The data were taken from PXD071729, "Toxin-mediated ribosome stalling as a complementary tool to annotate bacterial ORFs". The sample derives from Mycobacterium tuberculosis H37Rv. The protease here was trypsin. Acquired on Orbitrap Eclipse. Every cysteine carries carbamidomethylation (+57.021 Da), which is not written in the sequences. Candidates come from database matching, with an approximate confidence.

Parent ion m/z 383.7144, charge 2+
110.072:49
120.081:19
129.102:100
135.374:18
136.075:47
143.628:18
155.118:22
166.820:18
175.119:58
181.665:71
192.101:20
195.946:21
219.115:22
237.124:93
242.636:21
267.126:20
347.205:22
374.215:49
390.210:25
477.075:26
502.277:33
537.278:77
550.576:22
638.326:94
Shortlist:
1. KTFASGR, probability 99%
PTMs: none
Calculated mass: 765.4133 Da
Source protein: Aldehyde dehydrogenase (Rv0147, P96824)
Position in protein: 57-63
Precursor neutral mass: 765.414 Da
Ions assigned: {"120.081": "immonium F", "175.119": "y1", "390.210": "y4", "537.278": "y5", "638.326": "y6"}